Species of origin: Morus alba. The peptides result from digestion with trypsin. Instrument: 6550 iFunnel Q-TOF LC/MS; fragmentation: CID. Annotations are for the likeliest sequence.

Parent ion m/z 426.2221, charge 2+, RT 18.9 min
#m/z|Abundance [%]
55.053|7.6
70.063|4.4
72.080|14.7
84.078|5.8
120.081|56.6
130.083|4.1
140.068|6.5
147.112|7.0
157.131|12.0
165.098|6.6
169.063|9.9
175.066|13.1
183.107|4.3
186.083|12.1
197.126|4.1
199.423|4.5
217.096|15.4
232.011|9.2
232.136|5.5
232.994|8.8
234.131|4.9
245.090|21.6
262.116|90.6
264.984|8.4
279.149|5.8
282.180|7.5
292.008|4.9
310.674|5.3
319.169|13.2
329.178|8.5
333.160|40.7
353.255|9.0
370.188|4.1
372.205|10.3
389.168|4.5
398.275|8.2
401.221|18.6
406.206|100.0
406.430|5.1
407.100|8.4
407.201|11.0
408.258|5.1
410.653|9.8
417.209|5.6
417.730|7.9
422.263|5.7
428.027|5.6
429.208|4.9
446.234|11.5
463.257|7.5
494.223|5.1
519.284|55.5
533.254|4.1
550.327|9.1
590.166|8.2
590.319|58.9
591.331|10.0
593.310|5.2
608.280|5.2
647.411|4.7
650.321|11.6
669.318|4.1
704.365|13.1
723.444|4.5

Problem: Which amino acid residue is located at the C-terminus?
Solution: Arginine, symbol R.

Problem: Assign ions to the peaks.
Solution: {"232.14": "y2 +GR", "319.17": "y3 +S", "406.21": "y4 +S", "519.28": "y5 +I", "590.32": "y6 +A", "704.37": "y7 +N", "262.12": "b2 +FN", "333.16": "b3 +A", "446.23": "b4 +I", "389.17": "y4-NH3", "245.09": "b2-NH3", "429.21": "b4-NH3", "417.21": "parent-H2O++", "120.08": "Imm-F"}

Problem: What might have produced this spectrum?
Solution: FNAISSGR
Reliability: 98%

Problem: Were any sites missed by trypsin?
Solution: None.